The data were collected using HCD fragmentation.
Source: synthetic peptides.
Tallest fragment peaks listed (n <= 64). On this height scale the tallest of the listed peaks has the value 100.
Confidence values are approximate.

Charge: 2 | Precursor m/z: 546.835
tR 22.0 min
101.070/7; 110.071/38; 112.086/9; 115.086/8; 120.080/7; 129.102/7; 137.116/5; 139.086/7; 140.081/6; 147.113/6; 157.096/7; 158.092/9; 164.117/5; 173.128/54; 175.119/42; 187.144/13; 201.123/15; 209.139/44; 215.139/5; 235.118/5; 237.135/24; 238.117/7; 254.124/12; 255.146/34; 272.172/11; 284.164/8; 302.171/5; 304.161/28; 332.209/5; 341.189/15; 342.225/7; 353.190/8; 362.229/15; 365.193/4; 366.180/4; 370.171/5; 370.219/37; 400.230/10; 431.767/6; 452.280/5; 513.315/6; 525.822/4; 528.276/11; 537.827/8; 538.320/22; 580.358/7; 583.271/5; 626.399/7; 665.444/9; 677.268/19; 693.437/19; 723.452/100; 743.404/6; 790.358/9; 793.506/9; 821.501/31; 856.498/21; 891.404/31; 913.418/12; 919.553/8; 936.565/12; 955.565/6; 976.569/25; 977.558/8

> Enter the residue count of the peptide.
10 residues.

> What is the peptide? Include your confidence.
1) VGGRPLIQPR (confidence 0.99)

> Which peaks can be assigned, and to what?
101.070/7 imm Q; 110.071/38 n/a; 112.086/9 imm R-17; 115.086/8 n/a; 120.080/7 n/a; 129.102/7 a2; 137.116/5 n/a; 139.086/7 b2-18; 140.081/6 n/a; 147.113/6 n/a; 157.096/7 b2; 158.092/9 y1-17; 164.117/5 n/a; 173.128/54 n/a; 175.119/42 y1; 187.144/13 n/a; 201.123/15 n/a; 209.139/44 n/a; 215.139/5 n/a; 235.118/5 n/a; 237.135/24 n/a; 238.117/7 n/a; 254.124/12 n/a; 255.146/34 y2-17; 272.172/11 y2; 284.164/8 n/a; 302.171/5 n/a; 304.161/28 n/a; 332.209/5 n/a; 341.189/15 n/a; 342.225/7 a4; 353.190/8 b4-17; 362.229/15 y6^2+; 365.193/4 n/a; 366.180/4 n/a; 370.171/5 n/a; 370.219/37 b4; 400.230/10 y3; 431.767/6 y7-17^2+; 452.280/5 n/a; 513.315/6 y4; 525.822/4 n/a; 528.276/11 n/a; 537.827/8 precursor-18^2+; 538.320/22 precursor-17^2+; 580.358/7 b6; 583.271/5 n/a; 626.399/7 y5; 665.444/9 a7; 677.268/19 n/a; 693.437/19 b7; 723.452/100 y6; 743.404/6 n/a; 790.358/9 n/a; 793.506/9 a8; 821.501/31 b8; 856.498/21 n/a; 891.404/31 n/a; 913.418/12 n/a; 919.553/8 y8-17; 936.565/12 y8; 955.565/6 n/a; 976.569/25 y9-17; 977.558/8 n/a

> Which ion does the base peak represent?
m/z 723.452 is y6: the last 6 residues (PLIQPR), charge 1+.

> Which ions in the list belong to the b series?
b2, b4, b6, b7 and b8.